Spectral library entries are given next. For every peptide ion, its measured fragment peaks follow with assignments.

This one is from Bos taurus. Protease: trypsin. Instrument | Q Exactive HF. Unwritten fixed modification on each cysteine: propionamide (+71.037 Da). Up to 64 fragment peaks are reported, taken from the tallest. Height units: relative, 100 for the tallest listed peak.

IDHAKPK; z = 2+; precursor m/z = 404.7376
60.414   6
64.982   5
70.066   7 = imm. P
84.081   29 = imm. K-17
86.097   100 = imm. L/I
110.071   27 = imm. H
111.912   6
129.102   51 = y1-18
130.086   6 = y1-17
143.119   8
147.113   25 = y1
175.119   31
201.122   13 = a2
207.328   8
209.102   20 = internal-HA
212.964   24
226.155   15 = y2-18
229.117   13 = b2
244.166   27 = y2
253.092   18 = internal-DH
281.676   41
290.682   83 = y5^2+
324.128   15 = internal-DHA
330.182   12
330.690   8
339.189   25 = y6-18^2+
348.198   49 = y6^2+
366.177   10 = b3
370.965   7
386.729   7
387.186   26
390.402   8
395.733   35 = precursor-18^2+
425.285   9 = y4-18
443.296   23 = y4
542.519   7
580.355   17 = y5
695.379   10 = y6
Match confidence: 0.99